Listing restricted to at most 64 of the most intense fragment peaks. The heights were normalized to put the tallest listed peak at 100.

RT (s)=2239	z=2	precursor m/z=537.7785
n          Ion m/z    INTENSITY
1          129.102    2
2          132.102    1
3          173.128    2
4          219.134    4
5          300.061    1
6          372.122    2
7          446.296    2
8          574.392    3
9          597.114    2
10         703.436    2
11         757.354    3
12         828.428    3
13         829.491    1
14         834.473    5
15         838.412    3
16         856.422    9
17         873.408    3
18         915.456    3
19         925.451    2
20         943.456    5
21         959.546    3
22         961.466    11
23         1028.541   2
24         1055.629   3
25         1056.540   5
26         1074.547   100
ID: [Gln->pyro-Glu]-QEMEKKVSL
Estimated probability: 99%
Runners-up: nothing close
Monoisotopic mass: 1073.5427 Da; Precursor error: -0.2 ppm; Intensity explained: 81%; Bonds covered: 7 of 8; Precursor neutral mass: 1073.542 Da; Residues the ladder does not order: Q1-E2
Peak labels: 132.102 y1, 219.134 y2, 446.296 y4, 574.392 y5, 703.436 y6, 834.473 y7, 372.122 b3, 757.354 b6, 856.422 b7, 943.456 b8, 838.412 b7-H2O, 925.451 b8-H2O, 828.428 a7, 915.456 a8, 1074.547 precursor

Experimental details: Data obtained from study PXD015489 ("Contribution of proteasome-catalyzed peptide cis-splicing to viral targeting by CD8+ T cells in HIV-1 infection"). Sample origin: Homo sapiens. Sample conditions: strain: C8166; material: T cell line cells; treatment: HIV-1 IIIB infection; extract: HLA class I-bound peptides (W6/32 immunoprecipitation). Peptides analyzed as is, no protease digest. The experiment used Orbitrap Fusion Lumos as its mass spectrometer.